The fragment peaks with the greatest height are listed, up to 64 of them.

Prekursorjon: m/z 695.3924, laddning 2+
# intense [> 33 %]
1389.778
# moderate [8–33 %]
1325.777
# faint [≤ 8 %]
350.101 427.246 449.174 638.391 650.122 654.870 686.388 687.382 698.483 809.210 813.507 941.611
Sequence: DSM(ox)VKDLVVLVR
Reliability: 90%
Modified residues: oxidation on M3; Theoretical neutral mass: 1388.7697 Da; Error: +0.4 ppm; Bonds covered: 4 of 11; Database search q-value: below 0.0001; Protein: Complement component C8 beta chain (C8B, F1N102); Protein's organism: Bos taurus; Neutral mass: 1388.770 Da
Ions assigned:
b3 350.101
b4 449.174
p-H2O++ 686.388
y6 698.483
y7 813.507
y8 941.611
p 1389.778

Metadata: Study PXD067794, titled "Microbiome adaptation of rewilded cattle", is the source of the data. The specimen is from Bos taurus. Sample details: material: feces; setting: rewilded free-ranging herd, forest and coastal foraging; extract: microbial cell protein, in-gel tryptic digest. The digestion used trypsin. Data acquired on timsTOF Pro.